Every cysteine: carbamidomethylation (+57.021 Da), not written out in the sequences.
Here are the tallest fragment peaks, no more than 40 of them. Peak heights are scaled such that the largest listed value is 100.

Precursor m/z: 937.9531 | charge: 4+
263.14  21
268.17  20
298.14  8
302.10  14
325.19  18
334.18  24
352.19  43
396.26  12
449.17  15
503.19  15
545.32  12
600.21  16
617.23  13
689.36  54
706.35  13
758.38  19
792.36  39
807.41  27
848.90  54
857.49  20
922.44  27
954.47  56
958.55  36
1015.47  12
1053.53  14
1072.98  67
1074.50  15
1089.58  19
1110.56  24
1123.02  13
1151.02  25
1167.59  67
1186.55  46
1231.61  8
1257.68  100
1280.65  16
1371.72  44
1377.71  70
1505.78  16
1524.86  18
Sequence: M(+15.99)ALHYAEEHLGVTDIFGEDVGAPLGGVFTCTQGLK
Estimated confidence: 90%
Other contenders: -
Formula: C166H254N42O53S2
Calculated mass: 3747.7913 Da
Precursor mass error: -2.1 ppm
Explained intensity: 61%
Order taken from the database: M1-D14, G17-E18, C30-K35
Fragment assignments:
- 706.35: y6
- 807.41: y7
- 954.47: y8
- 1053.53: y9
- 1110.56: y10
- 1167.59: y11
- 1280.65: y12
- 1377.71: y13
- 689.36: y13 2+
- 1505.78: y15
- 792.36: b14 2+
- 848.90: b15 2+
- 922.44: b16 2+
- 1015.47: b18 2+
- 1072.98: b19 2+
- 1151.02: b21 2+
- 1186.55: b22 2+
- 268.17: b3-CH4SO
- 302.10: GED internal
- 325.19: VGAP internal
- 449.17: FGED internal
Likely co-fragmented peptide: GADCVNPAMTGALAALWR, 2+, precursor 937.45. Ions: b5 503.19, y4 545.32, b6 617.23, y8 857.49, y9 958.55, y10 1089.58, y12 1257.68, y13 1371.72

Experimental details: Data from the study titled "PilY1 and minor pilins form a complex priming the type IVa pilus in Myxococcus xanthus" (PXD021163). Sampled organism(s): Myxococcus xanthus DK 1622. Recorded for this sample: strain: DK1622 derivative. Proteins were digested with trypsin. Acquired on Q Exactive.